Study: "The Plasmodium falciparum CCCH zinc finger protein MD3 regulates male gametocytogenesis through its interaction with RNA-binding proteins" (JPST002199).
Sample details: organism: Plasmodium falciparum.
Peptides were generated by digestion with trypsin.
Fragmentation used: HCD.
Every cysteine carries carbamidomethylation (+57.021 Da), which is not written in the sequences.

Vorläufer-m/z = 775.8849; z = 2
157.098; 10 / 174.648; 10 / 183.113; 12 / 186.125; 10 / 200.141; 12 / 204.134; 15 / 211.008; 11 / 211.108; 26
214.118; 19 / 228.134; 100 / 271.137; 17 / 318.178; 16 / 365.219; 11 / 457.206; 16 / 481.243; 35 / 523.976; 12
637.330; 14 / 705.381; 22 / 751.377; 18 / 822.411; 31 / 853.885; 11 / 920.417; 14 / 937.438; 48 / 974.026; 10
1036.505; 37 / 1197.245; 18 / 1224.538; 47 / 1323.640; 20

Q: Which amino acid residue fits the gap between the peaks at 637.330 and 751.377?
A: It works out to 114.047, which fits asparagine (N) (residue mass 114.043).

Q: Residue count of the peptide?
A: Residues: 15.

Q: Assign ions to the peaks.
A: 204.13 (y2), 318.18 (y3), 481.24 (y4), 637.33 (y6), 751.38 (y7), 822.41 (y8), 937.44 (y9), 1036.51 (y10), 1323.64 (y13), 228.13 (b2), 186.13 (y2-H2O), 920.42 (y9-NH3), 211.11 (b2-NH3), 200.14 (a2), 157.10 (internal VG), 214.12 (internal NV)

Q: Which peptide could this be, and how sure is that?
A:
* INVGMVDANGVYNGK: confident, 99%

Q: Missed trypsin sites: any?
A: No site was missed.

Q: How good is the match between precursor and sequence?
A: The expected m/z is 775.8852, making the error -0.4 ppm.

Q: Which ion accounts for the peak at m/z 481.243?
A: m/z 481.243 is identified as y4, representing the last 4 residues (YNGK), charge 1+.

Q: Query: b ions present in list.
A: b2.